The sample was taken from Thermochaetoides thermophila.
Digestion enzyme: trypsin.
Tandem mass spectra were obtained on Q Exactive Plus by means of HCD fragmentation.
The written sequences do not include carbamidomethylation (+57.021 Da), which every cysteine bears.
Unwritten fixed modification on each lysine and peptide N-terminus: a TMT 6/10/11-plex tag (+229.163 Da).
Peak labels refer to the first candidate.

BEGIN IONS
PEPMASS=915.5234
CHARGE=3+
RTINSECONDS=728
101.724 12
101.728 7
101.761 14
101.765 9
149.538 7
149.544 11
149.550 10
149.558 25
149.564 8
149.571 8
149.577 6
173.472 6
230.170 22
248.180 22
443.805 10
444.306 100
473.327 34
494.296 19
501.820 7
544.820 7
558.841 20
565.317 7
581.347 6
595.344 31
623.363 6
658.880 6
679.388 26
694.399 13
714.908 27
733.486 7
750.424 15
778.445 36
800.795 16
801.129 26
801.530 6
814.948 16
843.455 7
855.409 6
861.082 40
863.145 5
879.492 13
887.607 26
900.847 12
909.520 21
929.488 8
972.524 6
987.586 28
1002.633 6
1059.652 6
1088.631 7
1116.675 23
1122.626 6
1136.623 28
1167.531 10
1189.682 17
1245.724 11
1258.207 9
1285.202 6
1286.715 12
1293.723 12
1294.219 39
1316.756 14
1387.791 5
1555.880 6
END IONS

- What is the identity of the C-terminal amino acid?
  Lysine, K.

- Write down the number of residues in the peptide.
  The peptide is 19 residues long.

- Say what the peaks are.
  y2 +PK 473.327
y4 +GK 887.607
y4 2+ 444.306
y5 +N[+0.9840] 1002.633
y5 2+ 501.820
y6 +G 1059.652
y7 +G 1116.675
y7 2+ 558.841
y8 +E 1245.724
y8 2+ 623.363
y9 +A 1316.756
y9 2+ 658.880
y10 +A 1387.791
y10 2+ 694.399
y12 +PA 1555.880
y12 2+ 778.445
y14 2+ +TT 879.492
y16 2+ +AD 972.524
y18 3+ +KV 800.795
b5 987.586
b5 2+ 494.296
b6 +T 1088.631
b6 2+ 544.820
b7 +T 1189.682
b7 2+ 595.344
b9 2+ +PA 679.388
b10 2+ +A 714.908
b11 2+ +A 750.424
b12 2+ +E 814.948
b13 2+ +G 843.455
b15 2+ +GN[+0.9840] 929.488
b17 2+ +GK 1136.623
prec-H2O 3+ 909.520
whole tag 230.170
y18 3+ 13C 801.129

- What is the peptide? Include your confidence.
  DKVADTTPAAAEGGN[+0.9840]GKPK (confidence 99%)